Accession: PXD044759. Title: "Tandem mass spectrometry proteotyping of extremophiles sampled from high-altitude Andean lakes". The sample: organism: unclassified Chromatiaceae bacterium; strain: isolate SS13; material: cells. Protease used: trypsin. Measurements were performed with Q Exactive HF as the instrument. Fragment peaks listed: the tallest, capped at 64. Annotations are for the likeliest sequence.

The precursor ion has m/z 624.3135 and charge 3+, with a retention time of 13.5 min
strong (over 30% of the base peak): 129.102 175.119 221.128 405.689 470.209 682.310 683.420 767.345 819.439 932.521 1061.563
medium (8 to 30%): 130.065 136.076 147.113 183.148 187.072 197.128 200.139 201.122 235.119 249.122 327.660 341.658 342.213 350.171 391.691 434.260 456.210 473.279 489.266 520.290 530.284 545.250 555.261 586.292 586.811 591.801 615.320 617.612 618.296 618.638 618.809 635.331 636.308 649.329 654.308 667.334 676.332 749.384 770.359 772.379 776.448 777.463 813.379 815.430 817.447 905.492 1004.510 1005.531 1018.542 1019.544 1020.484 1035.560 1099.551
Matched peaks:
175.119 y1+ +R
520.290 y4+ +MLT
649.329 y5+ +E
819.439 y7+ +GI
932.521 y8+ +I
1061.563 y9+ +E
545.250 b5+
682.310 b6+ +H
341.658 b6++
405.689 b7++ +Q
470.209 b8++ +E
555.261 b10++ +IG
618.638 parent-NH3+++
Top hit: GREMAHQEIGIEMLTR (0.99)
Modified residues: none | Elemental formula: C77H131N25O25S2 | Calculated mass: 1869.9189 Da | Mass error: -0.1 ppm | Bonds covered: 9 of 15 | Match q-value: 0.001 | Measured neutral mass: 1869.919 Da | Residues the ladder does not order: G1-A5, M13-T15